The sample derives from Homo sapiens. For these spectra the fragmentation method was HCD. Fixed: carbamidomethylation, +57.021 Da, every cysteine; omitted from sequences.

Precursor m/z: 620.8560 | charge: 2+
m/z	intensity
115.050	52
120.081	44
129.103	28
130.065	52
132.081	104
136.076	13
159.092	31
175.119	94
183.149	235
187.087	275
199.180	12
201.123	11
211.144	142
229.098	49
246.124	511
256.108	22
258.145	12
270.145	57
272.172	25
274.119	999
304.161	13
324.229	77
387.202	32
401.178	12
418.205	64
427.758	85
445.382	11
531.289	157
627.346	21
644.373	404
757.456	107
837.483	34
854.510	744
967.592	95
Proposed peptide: SWLPILLNER
P(correct): 0.99
Other possibilities: nothing close
Formula: C58H93N15O15; Calculated monoisotopic mass: 1239.6976 Da; Backbone bonds with an ion: 8 of 9; Organism: Homo sapiens
Fragment annotation: 159.092 W immonium, 175.119 y1, 183.149 int LP-CO, 211.144 int LP, 246.124 a2, 256.108 b2-H2O, 274.119 b2, 304.161 y2, 324.229 int LPI, 387.202 b3, 401.178 y3-NH3, 418.205 y3, 427.758 y7++, 531.289 y4, 627.346 y5-NH3, 644.373 y5, 757.456 y6, 837.483 y7-NH3, 854.510 y7, 967.592 y8